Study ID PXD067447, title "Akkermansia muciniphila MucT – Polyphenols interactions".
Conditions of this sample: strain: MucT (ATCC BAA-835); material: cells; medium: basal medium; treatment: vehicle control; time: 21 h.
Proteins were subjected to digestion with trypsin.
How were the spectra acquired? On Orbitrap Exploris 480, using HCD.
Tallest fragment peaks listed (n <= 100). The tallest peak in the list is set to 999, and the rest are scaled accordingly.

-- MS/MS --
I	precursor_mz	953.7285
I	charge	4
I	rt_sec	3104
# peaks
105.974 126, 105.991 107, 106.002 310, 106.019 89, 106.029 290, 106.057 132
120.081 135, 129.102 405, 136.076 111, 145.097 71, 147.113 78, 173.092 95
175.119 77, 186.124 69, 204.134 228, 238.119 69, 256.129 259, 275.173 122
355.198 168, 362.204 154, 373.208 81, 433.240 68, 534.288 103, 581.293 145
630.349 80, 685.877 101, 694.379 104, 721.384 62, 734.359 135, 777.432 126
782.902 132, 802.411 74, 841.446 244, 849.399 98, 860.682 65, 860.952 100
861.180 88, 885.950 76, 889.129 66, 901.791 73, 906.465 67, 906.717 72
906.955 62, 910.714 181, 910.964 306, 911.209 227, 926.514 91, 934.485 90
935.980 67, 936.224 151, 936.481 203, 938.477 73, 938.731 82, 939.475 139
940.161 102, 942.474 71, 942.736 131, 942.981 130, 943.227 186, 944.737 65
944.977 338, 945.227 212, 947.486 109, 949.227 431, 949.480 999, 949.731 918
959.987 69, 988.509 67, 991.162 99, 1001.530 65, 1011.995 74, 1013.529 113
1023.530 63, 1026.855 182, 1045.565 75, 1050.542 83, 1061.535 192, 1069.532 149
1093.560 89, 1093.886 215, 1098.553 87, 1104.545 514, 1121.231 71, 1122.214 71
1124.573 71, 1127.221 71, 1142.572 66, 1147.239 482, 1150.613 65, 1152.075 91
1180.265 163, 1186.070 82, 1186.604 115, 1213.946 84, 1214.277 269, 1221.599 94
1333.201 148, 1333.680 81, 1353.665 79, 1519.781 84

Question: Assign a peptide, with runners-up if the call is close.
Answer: ATTVKEVLNREEASFNETLDRGLELFDAETASAGK
Est. probability: 0.99

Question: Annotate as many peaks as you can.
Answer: y1 +K 147.11, y2 +G 204.13, y3 +A 275.17, y4 +S 362.20, y5 +A 433.24, y6 +T 534.29, y8 +AE 734.36, y9 +D 849.40, y15++ 782.90, y18++ +TLD 947.49, y19++ +E 1012.00, y21++ +FN 1142.57, y22++ +S 1186.07, y23++ +A 1221.60, y29+++ 1061.54, y30+++ +E 1104.55, y31+++ +K 1147.24, y32+++ +V 1180.27, y33+++ +T 1213.95, y33++++ 910.71, b2 +AT 173.09, b4 +TV 373.21, b6 +KE 630.35, b12++ 685.88, b13++ +A 721.38, b17++ 959.99, b20++ +TLD 1124.57, b24+++ 901.79, b25+++ +L 939.48, b26+++ +F 988.51, b27+++ +D 1026.86, b28+++ +A 1050.54, b29+++ +E 1093.56, b30+++ +T 1127.22, y1-H2O 129.10, y2-H2O 186.12, y13-H2O 1333.68, y18-H2O++ 938.48, b3-H2O 256.13, b4-H2O 355.20, a2 145.10, parent-H2O++++ 949.23, parent-NH3++++ 949.48, Imm-F 120.08, y33++++ isotope 910.96, y33++++ 2nd isotope 911.21, parent-NH3++++ isotope 949.73, b29+++ isotope 1093.89, y33+++ isotope 1214.28